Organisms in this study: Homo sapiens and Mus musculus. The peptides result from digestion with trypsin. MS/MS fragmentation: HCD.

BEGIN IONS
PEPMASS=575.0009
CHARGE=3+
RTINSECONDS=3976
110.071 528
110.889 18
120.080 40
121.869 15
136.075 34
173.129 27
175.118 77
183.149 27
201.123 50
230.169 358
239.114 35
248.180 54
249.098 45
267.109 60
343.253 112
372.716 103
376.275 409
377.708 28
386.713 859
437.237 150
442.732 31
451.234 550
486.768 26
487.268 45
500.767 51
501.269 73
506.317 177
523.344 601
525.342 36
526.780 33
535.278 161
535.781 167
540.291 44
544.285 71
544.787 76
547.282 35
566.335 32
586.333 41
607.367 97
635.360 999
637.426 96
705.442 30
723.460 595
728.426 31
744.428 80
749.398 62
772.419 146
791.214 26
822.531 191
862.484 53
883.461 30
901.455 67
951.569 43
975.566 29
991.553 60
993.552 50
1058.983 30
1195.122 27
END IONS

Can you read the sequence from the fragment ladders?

The precursor at m/z 575.0009, charge 3+, has a neutral mass of 1721.981 Da.

y ions read from the C-terminal end; the starting point is water plus a proton (19.018):
y1 376.275: +357.257 = K(+229.16)
y2 523.344: +147.069 = F
y4 723.460: +200.116 = a gap consistent with L/I + S, or T + V
y5 822.531: +99.071 = V
y6 951.569: +129.038 = E
Delta (MH+ - last y): 771.42 = residues left unassigned

The b-ion series, read from the N-terminus, with a start of 1.007 (one proton):
b1 343.253: +342.246 = L/I with the terminal +229.16
b2 506.317: +163.064 = Y
b3 635.360: +129.043 = E
b4 772.419: +137.059 = H
b5 901.455: +129.036 = E

Reading, N- to C-terminus: [TMT6plex]-LYEHEV<gap 200.116>FK[TMT6plex] (unresolved stretches are given as masses). I and L are not distinguished.

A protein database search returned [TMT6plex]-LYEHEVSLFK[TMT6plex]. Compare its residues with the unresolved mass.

- SL: calculated 200.116, observed 200.116
The peptide's calculated mass is 1721.976 Da.

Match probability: 0.99
Assigned peaks: b3 at 635.36, b4^2 at 386.71, y2 at 523.34, y4 at 723.46, b5^2 at 451.23, imm H at 110.07, y1 at 376.28, whole tag at 230.17, y5 at 822.53, b2 at 506.32, b7-H2O^2 13C at 535.78, b7-H2O^2 at 535.28, b4 at 772.42, b1 at 343.25, a3 at 607.37, a4 at 744.43, b7^2 13C at 544.79, b7^2 at 544.29, b5 at 901.46, internal EH at 267.11, b6^2 at 500.77, internal SL at 201.12, internal EH-H2O at 249.10, y6 at 951.57, imm F at 120.08, internal EH-CO at 239.11, imm Y at 136.08, y4-H2O at 705.44, b4-H2O^2 at 377.71, internal SL-CO at 173.13